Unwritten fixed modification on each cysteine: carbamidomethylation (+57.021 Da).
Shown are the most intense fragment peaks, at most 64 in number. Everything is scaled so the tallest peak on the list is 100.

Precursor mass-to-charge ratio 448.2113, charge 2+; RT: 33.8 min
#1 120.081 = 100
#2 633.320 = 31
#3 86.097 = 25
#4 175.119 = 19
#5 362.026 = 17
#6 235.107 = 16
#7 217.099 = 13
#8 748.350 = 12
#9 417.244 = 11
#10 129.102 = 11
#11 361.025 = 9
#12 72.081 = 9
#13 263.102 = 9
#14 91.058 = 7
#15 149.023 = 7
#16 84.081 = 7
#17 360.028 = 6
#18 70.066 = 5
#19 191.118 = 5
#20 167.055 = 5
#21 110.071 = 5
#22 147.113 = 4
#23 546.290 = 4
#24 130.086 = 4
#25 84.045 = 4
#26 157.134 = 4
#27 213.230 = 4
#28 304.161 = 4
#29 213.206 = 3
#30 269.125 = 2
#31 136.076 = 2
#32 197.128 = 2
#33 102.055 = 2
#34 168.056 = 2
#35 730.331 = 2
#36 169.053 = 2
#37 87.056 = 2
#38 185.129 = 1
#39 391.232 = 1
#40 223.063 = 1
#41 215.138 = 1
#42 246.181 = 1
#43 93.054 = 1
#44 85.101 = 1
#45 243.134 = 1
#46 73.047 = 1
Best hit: FDSELER - near certain
Modifications: none; Molecular formula: C38H58N10O15; Monoisotopic mass: 894.4083 Da; Mass error: -0.3 ppm; Matched intensity: 62%; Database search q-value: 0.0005; From protein: SHSP domain-containing protein (DPMN_013538, A0A9D4S2L9); Protein positions: 46-52; Species: Dreissena polymorpha; Observed mass: 894.408 Da; Residues the ladder does not order: none
Fragment ions: 120.081 -> Imm-F, 633.320 -> y5, 86.097 -> Imm-L/I, 175.119 -> y1, 235.107 -> a2, 748.350 -> y6, 417.244 -> y3, 263.102 -> b2, 546.290 -> y4, 84.045 -> Imm-E-18, 304.161 -> y2, 102.055 -> Imm-E, 730.331 -> y6-18, 215.138 -> internal-EL-28, 243.134 -> internal-EL

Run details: Sample species: Dreissena polymorpha. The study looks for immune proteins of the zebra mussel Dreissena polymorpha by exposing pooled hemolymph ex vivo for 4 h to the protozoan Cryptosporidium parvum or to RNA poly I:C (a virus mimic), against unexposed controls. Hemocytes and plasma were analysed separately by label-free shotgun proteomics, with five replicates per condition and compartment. Digestion protease: trypsin. The mass spectrometer used for acquisition was Q Exactive HF.